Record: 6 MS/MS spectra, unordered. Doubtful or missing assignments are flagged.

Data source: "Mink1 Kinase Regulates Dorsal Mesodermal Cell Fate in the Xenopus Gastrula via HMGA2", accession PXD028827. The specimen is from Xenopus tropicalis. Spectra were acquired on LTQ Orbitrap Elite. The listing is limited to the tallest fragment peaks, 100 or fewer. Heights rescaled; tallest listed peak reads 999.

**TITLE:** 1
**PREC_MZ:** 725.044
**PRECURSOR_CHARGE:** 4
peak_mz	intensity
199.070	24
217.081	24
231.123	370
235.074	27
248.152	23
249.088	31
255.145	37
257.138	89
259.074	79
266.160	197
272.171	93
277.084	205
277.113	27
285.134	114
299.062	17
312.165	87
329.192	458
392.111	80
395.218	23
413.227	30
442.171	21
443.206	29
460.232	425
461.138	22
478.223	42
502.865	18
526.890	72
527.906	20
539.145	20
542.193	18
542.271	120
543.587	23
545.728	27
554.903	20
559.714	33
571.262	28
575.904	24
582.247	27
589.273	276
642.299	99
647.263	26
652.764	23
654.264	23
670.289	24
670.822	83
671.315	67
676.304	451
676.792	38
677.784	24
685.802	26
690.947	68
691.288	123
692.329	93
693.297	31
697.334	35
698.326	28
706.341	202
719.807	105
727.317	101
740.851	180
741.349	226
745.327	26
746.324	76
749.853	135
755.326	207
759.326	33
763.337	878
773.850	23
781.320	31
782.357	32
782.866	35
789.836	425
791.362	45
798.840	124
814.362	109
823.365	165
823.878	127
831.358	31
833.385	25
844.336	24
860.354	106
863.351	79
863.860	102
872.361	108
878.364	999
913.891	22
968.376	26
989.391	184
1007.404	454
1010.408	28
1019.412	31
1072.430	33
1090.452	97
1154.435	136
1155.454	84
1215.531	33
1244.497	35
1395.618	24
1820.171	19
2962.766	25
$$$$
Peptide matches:
* KHFESTGRAS(+79.97)AEGASM(+15.99)M(+15.99)EDSSEMGPR (0.65)
* KHFES(+79.97)TGRASAEGASM(+15.99)M(+15.99)EDSSEMGPR (0.25)
* KHFEST(+79.97)GRASAEGASM(+15.99)M(+15.99)EDSSEMGPR (0.05)
Positional isomers that this scan does not fully resolve.
Assigned peaks for the first candidate: y2 (272.171), y3 (329.192), y4 (460.232), y5 (589.273), y6 (676.304), y7 (763.337), y8 (878.364), y9 (1007.404), y10 (1154.435), b2 (266.160), b3 (413.227), b4 (542.271), b12^2 (691.288), b13^2 (719.807), b14^2 (755.326), b15^2 (798.840), b16^2 (872.361), y2-NH3 (255.145), y3-NH3 (312.165), y4-NH3 (443.206), y5-H2O (571.262), y7-H2O (745.327), y8-H2O (860.354), y9-H2O (989.391), y10-CH4SO (1090.452), b2-H2O (248.152), b3-H2O (395.218), b10-H2O^2 (582.247), b13-H3PO4^2 (670.822), b14-H3PO4^2 (706.341), b15-H3PO4^2 (749.853), b15-H2O^2 (789.836), b16-H3PO4^2 (823.365), b16-H2O^2 (863.351), internal-ES-H2O (199.070), internal-ES (217.081), internal-SM(+15.99) (235.074), internal-M(+15.99)E-CO (249.088), internal-HF-CO (257.138), internal-M(+15.99)E-H2O (259.074), internal-M(+15.99)E (277.084), internal-FE (277.113), internal-HF (285.134), internal-M(+15.99)ED (392.111), internal-M(+15.99)M(+15.99)ED (539.145), b13-H3PO4^2+i (671.315), b16-H3PO4^2+i (823.878), b16-H2O^2+i (863.860), y10+i (1155.454)

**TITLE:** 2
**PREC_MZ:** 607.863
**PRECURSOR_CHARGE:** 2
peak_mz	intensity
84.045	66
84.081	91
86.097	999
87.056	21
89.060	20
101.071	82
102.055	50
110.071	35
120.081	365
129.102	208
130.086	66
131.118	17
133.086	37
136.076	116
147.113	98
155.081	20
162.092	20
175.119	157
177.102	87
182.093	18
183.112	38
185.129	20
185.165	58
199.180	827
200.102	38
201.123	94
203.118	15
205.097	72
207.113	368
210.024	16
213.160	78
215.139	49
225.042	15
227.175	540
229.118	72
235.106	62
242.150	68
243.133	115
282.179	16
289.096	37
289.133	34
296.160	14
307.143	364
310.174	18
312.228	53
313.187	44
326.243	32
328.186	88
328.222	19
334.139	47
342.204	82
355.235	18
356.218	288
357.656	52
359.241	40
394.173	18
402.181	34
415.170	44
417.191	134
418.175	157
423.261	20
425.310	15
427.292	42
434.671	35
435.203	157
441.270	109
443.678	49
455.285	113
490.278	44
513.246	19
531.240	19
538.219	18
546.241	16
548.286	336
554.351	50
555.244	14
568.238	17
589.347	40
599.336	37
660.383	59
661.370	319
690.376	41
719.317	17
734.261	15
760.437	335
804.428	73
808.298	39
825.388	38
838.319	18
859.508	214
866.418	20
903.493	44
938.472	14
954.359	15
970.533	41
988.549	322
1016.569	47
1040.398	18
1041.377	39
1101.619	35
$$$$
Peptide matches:
* LLEVVILQC(+57.02)K (0.99)
Formula: C55H99N13O15S
Intensity explained: 72%
Assigned peaks: y1 (147.113), y2 (307.143), y3 (435.203), y4 (548.286), y5 (661.370), y6 (760.437), y7 (859.508), y8 (988.549), b2 (227.175), b3 (356.218), b4 (455.285), b5 (554.351), y1-H2O (129.102), y1-NH3 (130.086), y2-H2O (289.133), y3-H2O (417.191), y3-NH3 (418.175), y8-H2O (970.533), a2 (199.180), a3 (328.222), a4 (427.292), internal-VI-CO (185.165), internal-EV-CO (201.123), internal-VI (213.160), internal-LE-CO (215.139), internal-EV (229.118), internal-LQ (242.150), internal-LE (243.133), internal-QC(+57.02) (289.096), internal-EVV-H2O (310.174), internal-VVI (312.228), internal-VIL (326.243), internal-EVV (328.186), internal-LEV (342.204), internal-ILQ (355.235), internal-LQC(+57.02) (402.181), internal-VVIL (425.310), internal-LEVV (441.270), imm. E-H2O (84.045), imm. K-NH3 (84.081), imm. L/I (86.097), imm. Q (101.071), imm. E (102.055)

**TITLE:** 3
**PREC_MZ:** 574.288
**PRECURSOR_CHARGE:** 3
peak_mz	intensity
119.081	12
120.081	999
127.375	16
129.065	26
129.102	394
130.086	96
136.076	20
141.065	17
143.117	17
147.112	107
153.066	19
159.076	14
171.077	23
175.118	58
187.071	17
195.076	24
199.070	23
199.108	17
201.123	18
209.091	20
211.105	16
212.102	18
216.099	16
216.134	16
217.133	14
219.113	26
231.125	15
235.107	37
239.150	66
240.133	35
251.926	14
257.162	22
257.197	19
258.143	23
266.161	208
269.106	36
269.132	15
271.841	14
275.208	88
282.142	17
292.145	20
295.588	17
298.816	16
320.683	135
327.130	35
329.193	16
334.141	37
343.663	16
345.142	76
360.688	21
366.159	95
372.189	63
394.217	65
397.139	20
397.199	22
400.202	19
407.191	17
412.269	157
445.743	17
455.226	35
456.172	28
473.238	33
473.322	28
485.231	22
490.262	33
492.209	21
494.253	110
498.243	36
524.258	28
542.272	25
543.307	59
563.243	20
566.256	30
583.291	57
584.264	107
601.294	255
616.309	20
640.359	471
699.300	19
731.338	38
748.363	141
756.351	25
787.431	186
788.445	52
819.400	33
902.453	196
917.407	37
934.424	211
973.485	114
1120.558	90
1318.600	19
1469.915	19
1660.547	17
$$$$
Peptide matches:
* KQN(+0.98)TQFADFPMHKK (0.90)
* KQ(+0.98)NTQFADFPMHKK (0.05)
Positional isomers that this scan does not fully resolve.
Formula: C77H117N21O22S
Intensity explained: 83%
Assigned peaks for the first candidate: y1 (147.112), y2 (275.208), y3 (412.269), y4 (543.307), y5 (640.359), y5^2 (320.683), y6 (787.431), y6^2 (394.217), y7 (902.453), y8 (973.485), y9 (1120.558), b2 (257.162), b3 (372.189), b4 (473.238), b5 (601.294), b6 (748.363), b7 (819.400), b8 (934.424), y1-H2O (129.102), y1-NH3 (130.086), y2-H2O (257.197), y10-NH3^2 (616.309), b2-H2O (239.150), b2-NH3 (240.133), b2-H2O^2 (120.081), b4-H2O (455.226), b5-H2O (583.291), b5-NH3 (584.264), b5-H2O^2 (292.145), b6-NH3 (731.338), b8-NH3 (917.407), internal-AD-CO (159.076), internal-AD (187.071), internal-FA (219.113), internal-HK (266.161), internal-MH (269.106), internal-QN(+0.98)T-H2O (327.130), internal-FAD (334.141), internal-QN(+0.98)T (345.142), internal-PMH (366.159), internal-MHK (397.199), internal-N(+0.98)TQF (492.209), internal-PMHK (494.253), y6+i (788.445)

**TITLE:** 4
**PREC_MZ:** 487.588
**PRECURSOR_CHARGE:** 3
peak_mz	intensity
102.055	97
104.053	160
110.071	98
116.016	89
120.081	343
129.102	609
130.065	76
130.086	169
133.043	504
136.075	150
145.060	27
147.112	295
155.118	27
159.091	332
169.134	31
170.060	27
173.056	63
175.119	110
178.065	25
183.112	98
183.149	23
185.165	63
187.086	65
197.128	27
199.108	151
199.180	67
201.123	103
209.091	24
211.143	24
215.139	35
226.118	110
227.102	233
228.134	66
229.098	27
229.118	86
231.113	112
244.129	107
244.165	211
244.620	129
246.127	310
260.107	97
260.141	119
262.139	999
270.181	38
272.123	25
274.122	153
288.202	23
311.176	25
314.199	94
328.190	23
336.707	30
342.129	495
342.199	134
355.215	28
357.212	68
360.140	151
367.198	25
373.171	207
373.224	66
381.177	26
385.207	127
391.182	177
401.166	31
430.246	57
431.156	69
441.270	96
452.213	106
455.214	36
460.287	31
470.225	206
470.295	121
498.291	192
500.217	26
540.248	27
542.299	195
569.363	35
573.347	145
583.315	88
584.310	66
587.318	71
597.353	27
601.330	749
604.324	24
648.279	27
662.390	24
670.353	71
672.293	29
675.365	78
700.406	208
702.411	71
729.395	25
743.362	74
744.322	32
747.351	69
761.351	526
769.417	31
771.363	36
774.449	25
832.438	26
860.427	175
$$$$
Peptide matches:
* MKLDIVC(+57.02)LPEDK (0.99)
Formula: C63H109N15O20S2
Intensity explained: 56%
Assigned peaks: y1 (147.112), y2 (262.139), y3 (391.182), y4^2 (244.620), y6 (761.351), y6^2 (381.177), b2 (260.141), b3 (373.224), b5 (601.330), b6 (700.406), b7 (860.427), y1-H2O (129.102), y1-NH3 (130.086), y2-H2O (244.129), y3-H2O (373.171), y3-H2O^2 (187.086), y4-H2O (470.225), y6-NH3 (744.322), b3-H2O (355.215), b5-H2O (583.315), b5-NH3 (584.310), b6-NH3^2 (342.199), a5 (573.347), a7 (832.438), internal-DIV (328.190), internal-PED (342.129), internal-KLD (357.212), internal-LDIV (441.270), internal-LPED (455.214), internal-KLDI (470.295), internal-C(+57.02)LPE (500.217), imm. E (102.055), imm. M (104.053), imm. C(cam) (133.043)

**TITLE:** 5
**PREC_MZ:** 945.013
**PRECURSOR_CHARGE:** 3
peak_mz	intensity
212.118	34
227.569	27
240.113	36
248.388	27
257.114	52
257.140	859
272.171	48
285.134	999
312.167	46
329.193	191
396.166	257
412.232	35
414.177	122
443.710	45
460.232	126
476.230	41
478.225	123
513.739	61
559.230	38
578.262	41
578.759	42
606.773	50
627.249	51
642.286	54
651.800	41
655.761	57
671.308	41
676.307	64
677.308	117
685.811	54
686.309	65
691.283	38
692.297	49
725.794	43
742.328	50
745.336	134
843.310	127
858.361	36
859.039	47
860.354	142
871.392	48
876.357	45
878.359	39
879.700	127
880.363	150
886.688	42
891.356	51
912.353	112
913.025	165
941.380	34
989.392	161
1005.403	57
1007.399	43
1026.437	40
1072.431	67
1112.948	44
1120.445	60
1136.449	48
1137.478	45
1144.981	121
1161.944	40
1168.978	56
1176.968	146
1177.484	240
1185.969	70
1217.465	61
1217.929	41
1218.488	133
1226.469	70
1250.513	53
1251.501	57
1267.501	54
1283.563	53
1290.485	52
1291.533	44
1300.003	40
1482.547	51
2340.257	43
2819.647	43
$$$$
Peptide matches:
* HFESTGRAS(+79.97)AEGASM(+15.99)MEDS(+79.97)SEMGPR (0.65)
* HFES(+79.97)TGRASAEGASM(+15.99)MEDS(+79.97)SEMGPR (0.20)
* HFEST(+79.97)GRASAEGASM(+15.99)MEDS(+79.97)SEMGPR (0.05)
Positional isomers that this scan does not fully resolve.
Assigned peaks for the first candidate: y2 (272.171), y3 (329.193), y4 (460.232), y6 (676.307), y7 (843.310), b2 (285.134), b3 (414.177), b8^2 (443.710), b11^2 (627.249), b12^2 (655.761), b13^2 (691.283), y3-NH3 (312.167), y7-H3PO4 (745.336), y8-H3PO4 (860.354), y9-H3PO4 (989.392), y10-H3PO4 (1120.445), b3-H2O (396.166), b9-H3PO4^2 (478.225), b10-H3PO4^2 (513.739), b11-H3PO4^2 (578.262), b12-H3PO4^2 (606.773), b13-H3PO4 (1283.563), b13-H3PO4^2 (642.286), b14-H3PO4^2 (685.811), b14-H2O^2 (725.794), a2 (257.140), prec-H3PO4^3 (912.353), b11-H3PO4^2+i (578.759), b14-H3PO4^2+i (686.309)

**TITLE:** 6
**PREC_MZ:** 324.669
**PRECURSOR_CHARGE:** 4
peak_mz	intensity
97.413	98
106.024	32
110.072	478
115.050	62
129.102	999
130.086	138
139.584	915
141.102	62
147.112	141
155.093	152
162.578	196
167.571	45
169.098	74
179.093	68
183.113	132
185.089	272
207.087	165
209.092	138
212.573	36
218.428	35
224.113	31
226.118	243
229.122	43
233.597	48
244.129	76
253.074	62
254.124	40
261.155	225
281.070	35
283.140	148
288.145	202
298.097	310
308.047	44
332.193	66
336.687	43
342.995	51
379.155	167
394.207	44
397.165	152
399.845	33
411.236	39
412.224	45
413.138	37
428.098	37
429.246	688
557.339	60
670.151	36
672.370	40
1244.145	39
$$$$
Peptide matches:
* HC(+57.02)VNLDKPANK (0.99)
Formula: C54H90N18O17S
Intensity explained: 52%
Assigned peaks: y1 (147.112), y2 (261.155), y3 (332.193), y4 (429.246), y5 (557.339), y6 (672.370), y6^2 (336.687), b2 (298.097), b3 (397.165), y1-H2O (129.102), y1-NH3 (130.086), y2-NH3 (244.129), y4-H2O (411.236), b3-H2O (379.155), internal-PAN (283.140), internal-DKPA (412.224), imm. H (110.072)